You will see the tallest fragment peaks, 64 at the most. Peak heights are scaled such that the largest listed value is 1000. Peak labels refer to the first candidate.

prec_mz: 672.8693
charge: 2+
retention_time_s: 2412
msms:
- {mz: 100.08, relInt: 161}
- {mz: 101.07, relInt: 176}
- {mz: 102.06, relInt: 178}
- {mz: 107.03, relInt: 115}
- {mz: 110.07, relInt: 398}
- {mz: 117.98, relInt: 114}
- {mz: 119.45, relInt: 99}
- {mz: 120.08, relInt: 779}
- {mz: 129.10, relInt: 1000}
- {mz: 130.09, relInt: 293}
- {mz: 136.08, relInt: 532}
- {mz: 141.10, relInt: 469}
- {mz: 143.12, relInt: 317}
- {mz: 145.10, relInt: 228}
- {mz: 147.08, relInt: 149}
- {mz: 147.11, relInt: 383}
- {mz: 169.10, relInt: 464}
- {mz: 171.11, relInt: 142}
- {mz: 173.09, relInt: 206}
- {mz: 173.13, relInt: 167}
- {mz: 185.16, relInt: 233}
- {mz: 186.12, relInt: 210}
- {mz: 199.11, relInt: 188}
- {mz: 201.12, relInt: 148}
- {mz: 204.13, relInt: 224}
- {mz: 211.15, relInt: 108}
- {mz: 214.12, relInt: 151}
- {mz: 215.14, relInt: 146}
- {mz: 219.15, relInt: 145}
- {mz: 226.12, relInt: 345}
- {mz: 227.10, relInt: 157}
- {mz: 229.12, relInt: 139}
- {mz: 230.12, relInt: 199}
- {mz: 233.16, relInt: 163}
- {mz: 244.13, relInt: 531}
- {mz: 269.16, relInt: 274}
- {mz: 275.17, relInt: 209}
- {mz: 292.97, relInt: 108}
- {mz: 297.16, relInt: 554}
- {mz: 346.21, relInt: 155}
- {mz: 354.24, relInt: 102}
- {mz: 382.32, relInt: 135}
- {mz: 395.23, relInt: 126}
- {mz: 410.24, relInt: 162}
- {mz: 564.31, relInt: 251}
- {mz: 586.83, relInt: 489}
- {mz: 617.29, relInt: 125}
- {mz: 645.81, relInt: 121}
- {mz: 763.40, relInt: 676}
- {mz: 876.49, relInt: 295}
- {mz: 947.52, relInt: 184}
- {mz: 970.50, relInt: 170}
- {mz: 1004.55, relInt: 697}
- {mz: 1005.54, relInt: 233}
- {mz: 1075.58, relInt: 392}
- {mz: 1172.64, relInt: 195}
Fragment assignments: {"147.11": "y1", "204.13": "y2", "275.17": "y3", "346.21": "y4", "564.31": "y6", "763.40": "y8", "876.49": "y9", "1004.55": "y11", "1075.58": "y12", "1172.64": "y13", "586.83": "y13++", "173.09": "b2", "129.10": "y1-H2O", "130.09": "y1-NH3", "186.12": "y2-H2O", "145.10": "a2", "214.12": "int(AAA)", "226.12": "int(PAG)", "297.16": "int(PAGA)", "410.24": "int(PAGAI)", "101.07": "Q immonium", "120.08": "F immonium"}
Rank 1: ATPAGAIAQFAAAGK
How sure: 0.99
Molecular formula: C60H97N17O18
Monoisotopic mass: 1343.7197 Da
Precursor error: +3.2 ppm
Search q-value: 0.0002
Species: Anaerostipes caccae
Measured neutral mass: 1343.724 Da
Stretches of unproven order: A1-T2, G5-A6, A8-Q9, F10-A11

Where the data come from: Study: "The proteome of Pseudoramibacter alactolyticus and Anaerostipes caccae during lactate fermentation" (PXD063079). Species listed for the study: Anaerostipes caccae and Pseudoramibacter alactolyticus. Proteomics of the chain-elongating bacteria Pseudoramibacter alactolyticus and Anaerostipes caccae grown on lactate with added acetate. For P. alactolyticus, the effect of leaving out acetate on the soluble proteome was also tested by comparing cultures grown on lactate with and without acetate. Recorded for this sample: material: cells; time: mid-exponential phase. Proteolysis: trypsin. Spectra were acquired by HCD fragmentation; the instrument was Q Exactive.